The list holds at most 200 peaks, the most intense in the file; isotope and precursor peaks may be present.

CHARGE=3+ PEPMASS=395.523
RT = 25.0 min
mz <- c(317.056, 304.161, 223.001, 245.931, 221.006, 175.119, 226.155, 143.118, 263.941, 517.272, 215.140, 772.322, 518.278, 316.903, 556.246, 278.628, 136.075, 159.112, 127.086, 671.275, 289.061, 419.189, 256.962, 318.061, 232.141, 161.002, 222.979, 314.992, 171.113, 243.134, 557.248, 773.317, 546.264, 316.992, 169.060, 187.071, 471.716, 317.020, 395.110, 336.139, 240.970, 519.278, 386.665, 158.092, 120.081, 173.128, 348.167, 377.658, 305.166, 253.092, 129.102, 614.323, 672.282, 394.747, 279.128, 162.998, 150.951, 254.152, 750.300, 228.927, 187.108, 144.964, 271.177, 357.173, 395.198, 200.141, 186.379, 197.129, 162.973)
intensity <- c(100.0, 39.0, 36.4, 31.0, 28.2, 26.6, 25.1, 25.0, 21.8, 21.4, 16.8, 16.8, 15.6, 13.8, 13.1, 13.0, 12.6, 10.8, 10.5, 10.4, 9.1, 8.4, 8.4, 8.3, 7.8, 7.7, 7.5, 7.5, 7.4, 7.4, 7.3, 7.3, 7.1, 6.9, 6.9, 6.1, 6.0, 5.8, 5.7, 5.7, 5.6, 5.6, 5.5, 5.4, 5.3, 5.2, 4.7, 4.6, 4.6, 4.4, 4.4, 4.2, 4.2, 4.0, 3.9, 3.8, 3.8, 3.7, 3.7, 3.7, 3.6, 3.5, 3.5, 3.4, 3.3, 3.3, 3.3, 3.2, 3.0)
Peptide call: LEGLTDHDER (99%)
Modified residues: none; Molecular formula: C48H77N15O20; Intensity explained: 26%; From protein: Dynein heavy chain, cytoplasmic (PTSG_05192, F2UAS2); Protein positions: 3772-3781; Observed mass: 1183.547 Da; Residues the ladder does not order: L1-E2, G3-L4
Matched peaks: 158.092 -> y1-17, 175.119 -> y1, 215.140 -> a2, 243.134 -> b2, 278.628 -> y4^2+, 279.128 -> y4^2+ 13C, 304.161 -> y2, 305.166 -> y2 13C, 336.139 -> y5^2+, 377.658 -> y6-18^2+, 386.665 -> y6^2+, 419.189 -> y3, 471.716 -> y8^2+, 556.246 -> y4, 557.248 -> y4 13C, 671.275 -> y5, 672.282 -> y5 13C, 772.322 -> y6

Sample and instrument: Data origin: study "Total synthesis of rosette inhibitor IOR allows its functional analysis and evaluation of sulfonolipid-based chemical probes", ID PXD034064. Proteins were digested with trypsin.